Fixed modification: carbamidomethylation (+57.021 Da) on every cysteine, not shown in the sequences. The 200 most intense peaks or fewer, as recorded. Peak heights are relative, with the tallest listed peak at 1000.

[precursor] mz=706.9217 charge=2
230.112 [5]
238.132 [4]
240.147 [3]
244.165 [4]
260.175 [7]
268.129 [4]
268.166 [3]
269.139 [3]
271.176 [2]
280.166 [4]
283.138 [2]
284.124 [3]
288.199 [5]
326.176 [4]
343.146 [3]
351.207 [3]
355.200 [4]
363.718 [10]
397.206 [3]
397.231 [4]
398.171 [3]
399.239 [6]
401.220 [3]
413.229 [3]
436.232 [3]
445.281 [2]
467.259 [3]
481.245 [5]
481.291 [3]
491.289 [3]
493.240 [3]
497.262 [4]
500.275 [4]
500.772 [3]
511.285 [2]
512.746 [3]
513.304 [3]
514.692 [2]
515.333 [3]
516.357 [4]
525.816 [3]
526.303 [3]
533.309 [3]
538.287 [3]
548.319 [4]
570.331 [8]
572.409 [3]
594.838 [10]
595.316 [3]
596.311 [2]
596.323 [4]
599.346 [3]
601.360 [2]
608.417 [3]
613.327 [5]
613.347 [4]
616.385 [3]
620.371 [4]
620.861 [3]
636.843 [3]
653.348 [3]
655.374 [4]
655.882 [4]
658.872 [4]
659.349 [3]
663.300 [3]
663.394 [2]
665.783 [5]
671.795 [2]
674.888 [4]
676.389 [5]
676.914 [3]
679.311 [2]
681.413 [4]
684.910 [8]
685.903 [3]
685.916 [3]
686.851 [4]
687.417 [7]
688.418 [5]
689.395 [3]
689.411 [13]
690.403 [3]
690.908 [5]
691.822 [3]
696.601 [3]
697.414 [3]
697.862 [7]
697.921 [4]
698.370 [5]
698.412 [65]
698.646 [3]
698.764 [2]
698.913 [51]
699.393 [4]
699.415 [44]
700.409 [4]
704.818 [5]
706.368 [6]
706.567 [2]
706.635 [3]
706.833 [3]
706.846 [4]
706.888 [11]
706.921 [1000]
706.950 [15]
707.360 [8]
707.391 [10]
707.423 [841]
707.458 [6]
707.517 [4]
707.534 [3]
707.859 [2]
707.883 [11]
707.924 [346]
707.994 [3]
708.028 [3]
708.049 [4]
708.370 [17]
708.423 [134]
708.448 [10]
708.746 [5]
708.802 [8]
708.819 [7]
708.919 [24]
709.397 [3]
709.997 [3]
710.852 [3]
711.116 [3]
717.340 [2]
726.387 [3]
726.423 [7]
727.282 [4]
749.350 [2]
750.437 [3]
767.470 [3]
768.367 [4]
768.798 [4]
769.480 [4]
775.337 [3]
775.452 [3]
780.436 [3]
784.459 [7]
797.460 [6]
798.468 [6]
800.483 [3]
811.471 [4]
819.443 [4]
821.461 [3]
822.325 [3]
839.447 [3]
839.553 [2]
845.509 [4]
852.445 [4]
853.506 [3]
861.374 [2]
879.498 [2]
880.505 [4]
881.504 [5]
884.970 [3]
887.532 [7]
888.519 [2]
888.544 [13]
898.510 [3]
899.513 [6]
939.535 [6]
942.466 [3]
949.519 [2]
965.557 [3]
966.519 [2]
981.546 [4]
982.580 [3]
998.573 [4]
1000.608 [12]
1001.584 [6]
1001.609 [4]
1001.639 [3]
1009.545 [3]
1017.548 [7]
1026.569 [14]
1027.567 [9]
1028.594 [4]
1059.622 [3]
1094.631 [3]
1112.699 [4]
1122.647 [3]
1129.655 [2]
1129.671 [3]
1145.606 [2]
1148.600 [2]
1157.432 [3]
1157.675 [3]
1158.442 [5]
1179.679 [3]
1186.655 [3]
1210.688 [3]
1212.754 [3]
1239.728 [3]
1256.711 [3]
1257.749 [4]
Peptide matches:
#1 RQQISLATQLVR | firm
Chemical formula: C60H109N21O18 | Precursor error: +2.1 ppm | Matched intensity: 40% | Bonds covered: 9 of 11 | Residues the ladder does not order: V11-R12
Peak annotations: 706.921 is precursor^2+; 698.412 is precursor-17^2+; 698.913 is precursor-17^2+ 13C; 699.415 is precursor-17^2+ 13C2; 1026.569 is b9; 1000.608 is y9; 363.718 is b6^2+; 1027.567 is b9 13C; 570.331 is b10^2+; 887.532 is y8; 726.423 is b6; 687.417 is y6; 797.460 is b7; 798.468 is b7 13C; 399.239 is b7^2+; 688.418 is y6 13C; 613.347 is b5; 355.200 is b6-17^2+; 697.921 is precursor-18^2+; 1001.609 is y9 13C; 880.505 is b8-18; 596.323 is b5-17; 998.573 is a9; 616.385 is y5; 1239.728 is y11-17; 599.346 is y5-17; 709.397 is b6-17; 1256.711 is y11; 780.436 is b7-17; 515.333 is y4; 1122.647 is b10-17; 413.229 is b3; 898.510 is b8; 526.303 is b4; 1009.545 is b9-17

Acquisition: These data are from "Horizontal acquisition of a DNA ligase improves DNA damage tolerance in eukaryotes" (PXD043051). Sampled organism(s): Adineta vaga. Sample details: material: whole animal soluble protein extract. Proteolysis was carried out with trypsin. Spectra from timsTOF Pro.